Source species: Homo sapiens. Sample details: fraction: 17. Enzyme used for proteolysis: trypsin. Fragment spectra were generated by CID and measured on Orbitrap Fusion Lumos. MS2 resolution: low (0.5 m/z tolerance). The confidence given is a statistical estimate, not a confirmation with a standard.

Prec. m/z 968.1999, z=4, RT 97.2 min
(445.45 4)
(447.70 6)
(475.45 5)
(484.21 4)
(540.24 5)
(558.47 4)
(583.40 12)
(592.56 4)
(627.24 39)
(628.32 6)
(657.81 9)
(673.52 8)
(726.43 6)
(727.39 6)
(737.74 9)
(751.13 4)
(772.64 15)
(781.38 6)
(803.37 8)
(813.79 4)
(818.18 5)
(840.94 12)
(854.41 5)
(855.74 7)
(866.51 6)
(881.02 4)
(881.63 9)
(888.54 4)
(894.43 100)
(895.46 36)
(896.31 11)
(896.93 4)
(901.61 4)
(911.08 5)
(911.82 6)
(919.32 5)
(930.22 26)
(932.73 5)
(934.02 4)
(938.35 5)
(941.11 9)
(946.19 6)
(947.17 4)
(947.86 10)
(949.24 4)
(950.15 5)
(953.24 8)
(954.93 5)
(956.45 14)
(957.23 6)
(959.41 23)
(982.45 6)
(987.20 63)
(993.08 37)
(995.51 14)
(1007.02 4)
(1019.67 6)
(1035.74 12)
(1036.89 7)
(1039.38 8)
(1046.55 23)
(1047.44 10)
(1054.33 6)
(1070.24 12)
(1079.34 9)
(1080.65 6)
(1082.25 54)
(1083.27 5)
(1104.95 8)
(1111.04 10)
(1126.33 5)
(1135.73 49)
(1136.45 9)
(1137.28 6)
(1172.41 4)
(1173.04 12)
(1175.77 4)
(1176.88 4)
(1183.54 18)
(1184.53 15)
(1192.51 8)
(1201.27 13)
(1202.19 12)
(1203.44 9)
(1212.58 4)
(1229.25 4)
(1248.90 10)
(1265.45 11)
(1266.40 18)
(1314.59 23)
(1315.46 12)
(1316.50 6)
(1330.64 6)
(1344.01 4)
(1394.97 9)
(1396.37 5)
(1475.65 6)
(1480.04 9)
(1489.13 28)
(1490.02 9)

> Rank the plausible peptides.
(tmt)-LMYDNTSEMPGK(tmt)EDSIMEEESTPAVSDYSR
Assignment confidence: 99%

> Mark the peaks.
894.43 -> y8, 1135.73 -> b16++, 627.24 -> y5, 895.46 -> y8 isotope, 1489.13 -> b22++, 1314.59 -> b9, 1183.54 -> b8, 1184.53 -> b8 isotope, 995.51 -> y9, 1201.27 -> b17++, 1035.74 -> b14++, 1070.24 -> b15-H2O++, 1315.46 -> b9 isotope, 1265.45 -> b18++, 1394.97 -> b20++, 1079.34 -> b15++, 657.81 -> b9++, 447.70 -> y8++, 628.32 -> y5 isotope, 866.51 -> b5, 540.24 -> y4

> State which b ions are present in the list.
b5, b8, b9, b14, b15, b16, b17, b18, b20 and b22.

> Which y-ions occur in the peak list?
y4, y5, y8 and y9.

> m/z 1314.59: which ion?
mz=1314.59; ion=b9; description=the first 9 residues (LMYDNTSEM), charge 1+

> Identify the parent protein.
E3 ubiquitin-protein ligase UBR1 (UBR1, Q8IWV7), residues 1050 to 1079.